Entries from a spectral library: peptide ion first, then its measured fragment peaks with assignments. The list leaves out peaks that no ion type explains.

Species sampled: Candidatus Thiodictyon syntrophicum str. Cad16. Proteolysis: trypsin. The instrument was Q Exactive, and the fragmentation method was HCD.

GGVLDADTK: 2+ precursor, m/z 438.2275
129.102 30 y1-H2O
130.086 8 y1-NH3
147.113 17 y1
159.076 8 internal DA-CO
185.165 15 internal VL-CO
186.123 6 a3
187.072 8 internal DA
201.123 6 internal LD-CO
213.159 6 internal VL
214.118 31 b3
229.118 7 internal LD
230.150 8 y2-H2O
248.160 59 y2
302.098 5 internal DAD
345.175 4 y3-H2O
363.186 17 y3
434.223 27 y4
549.251 59 y5
662.335 100 y6
ID confidence: 0.99

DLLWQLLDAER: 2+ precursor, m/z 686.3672
159.091 40 immonium W
175.119 26 y1
201.123 68 a2
229.118 100 b2
300.170 4 internal LW
315.145 17 internal WQ
342.201 36 b3
375.197 41 y3
428.230 6 internal LWQ
490.226 26 y4
528.281 5 b4
603.310 47 y5
716.392 74 y6
826.440 8 y7-H2O
827.423 26 y7-NH3
844.452 72 y7
1030.530 92 y8
1143.612 21 y9
ID confidence: 0.99

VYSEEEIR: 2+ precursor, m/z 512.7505
136.076 98 immonium Y
175.119 6 y1
235.144 69 a2
263.138 8 b2
288.203 19 y2
417.245 8 y3
546.286 8 y4
675.333 9 y5
762.362 100 y6
925.426 26 y7
ID confidence: 0.99